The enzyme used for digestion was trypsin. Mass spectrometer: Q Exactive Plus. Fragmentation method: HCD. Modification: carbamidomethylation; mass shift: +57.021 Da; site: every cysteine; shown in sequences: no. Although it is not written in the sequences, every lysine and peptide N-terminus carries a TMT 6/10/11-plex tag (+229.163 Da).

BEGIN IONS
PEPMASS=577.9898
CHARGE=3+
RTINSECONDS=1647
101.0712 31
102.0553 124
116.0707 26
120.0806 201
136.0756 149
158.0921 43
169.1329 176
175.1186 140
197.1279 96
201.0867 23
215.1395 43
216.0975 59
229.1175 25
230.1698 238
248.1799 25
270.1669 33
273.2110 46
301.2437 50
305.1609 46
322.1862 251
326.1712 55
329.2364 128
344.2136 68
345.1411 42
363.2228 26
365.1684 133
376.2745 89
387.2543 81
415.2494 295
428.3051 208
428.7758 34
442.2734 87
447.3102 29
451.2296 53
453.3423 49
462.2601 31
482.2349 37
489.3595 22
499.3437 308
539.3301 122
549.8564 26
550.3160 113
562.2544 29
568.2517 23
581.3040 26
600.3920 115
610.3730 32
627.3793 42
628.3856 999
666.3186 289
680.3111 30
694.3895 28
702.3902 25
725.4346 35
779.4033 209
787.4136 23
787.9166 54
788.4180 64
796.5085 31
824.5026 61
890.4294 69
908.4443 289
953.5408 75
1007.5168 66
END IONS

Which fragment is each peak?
{"175.12": "y1 +R", "322.19": "y2 +F", "451.23": "y3 +E", "666.32": "y5 +SQ", "779.40": "y6 +L", "908.44": "y7 +E", "1007.52": "y8 +V", "329.24": "b1 +V", "428.31": "b2 +V", "499.34": "b3 +A", "628.39": "b4 +E", "725.43": "b5 +P", "824.50": "b6 +V", "953.54": "b7 +E", "158.09": "y1-NH3", "305.16": "y2-NH3", "562.25": "y4-NH3", "890.43": "y7-H2O", "610.37": "b4-H2O", "301.24": "a1", "600.39": "a4", "796.51": "a6", "169.13": "internal PV-CO", "197.13": "internal PV", "201.09": "internal AE", "216.10": "internal SQ", "229.12": "internal VE", "326.17": "internal EPV", "345.14": "internal SQE", "101.07": "Q immonium", "102.06": "E immonium", "120.08": "F immonium", "230.17": "cleaved tag"}

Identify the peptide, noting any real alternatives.
VVAEPVELSQEFR (prob. 0.99)

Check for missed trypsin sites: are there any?
Count: 0.

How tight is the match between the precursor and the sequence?
The calculated m/z comes out at 577.9875, for an error of +4.0 ppm.

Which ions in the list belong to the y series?
y1, y2, y3, y5, y6, y7 and y8.